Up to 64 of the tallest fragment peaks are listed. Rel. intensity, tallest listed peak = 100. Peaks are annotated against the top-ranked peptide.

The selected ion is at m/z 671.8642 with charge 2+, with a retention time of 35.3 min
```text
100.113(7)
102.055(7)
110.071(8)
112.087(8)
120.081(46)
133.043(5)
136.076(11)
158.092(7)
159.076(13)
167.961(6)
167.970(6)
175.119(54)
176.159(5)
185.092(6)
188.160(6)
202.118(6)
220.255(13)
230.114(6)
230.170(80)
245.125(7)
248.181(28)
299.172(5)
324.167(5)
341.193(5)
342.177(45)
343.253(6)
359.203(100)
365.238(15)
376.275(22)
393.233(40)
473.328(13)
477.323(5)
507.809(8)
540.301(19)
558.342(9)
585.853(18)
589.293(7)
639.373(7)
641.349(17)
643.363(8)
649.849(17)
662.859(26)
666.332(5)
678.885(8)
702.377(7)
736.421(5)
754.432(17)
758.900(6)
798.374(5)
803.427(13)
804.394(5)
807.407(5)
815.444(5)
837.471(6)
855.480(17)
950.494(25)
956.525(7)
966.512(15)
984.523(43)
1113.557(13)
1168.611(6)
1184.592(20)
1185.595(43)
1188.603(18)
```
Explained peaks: 359.20: y3; 230.17: intact tag; 175.12: y1; 120.08: F immonium; 342.18: y3-NH3; 984.52: b6; 393.23: b1; 662.86: parent-H2O++; 950.49: y8; 540.30: b2; 641.35: b3; 855.48: b5; 754.43: b4; 365.24: a1; 966.51: b6-H2O; 803.43: y7; 136.08: Y immonium; 112.09: R-NH3 immonium; 245.13: y2-NH3; 956.53: a6; 102.06: E immonium; 589.29: y5; 158.09: y1-NH3; 702.38: y6; 185.09: int. PS; 1168.61: b8; 837.47: b5-H2O; 736.42: b4-H2O; 341.19: y3-H2O
Proposed peptides:
1. (+229.16)-YFTLTEPSR (firm, 99%)
Theoretical neutral mass: 1341.7132 Da
Precursor error: +0.5 ppm
Matched intensity: 65%
Bonds covered: 7 of 8
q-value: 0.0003
Residues the ladder does not order: P7-S8

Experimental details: Taxonomy: Oceanidesulfovibrio marinus. Sample conditions: run type: fraction series; strain: CS1; material: cells. Proteins were cut into peptides with trypsin. Acquired on Q Exactive Plus with HCD.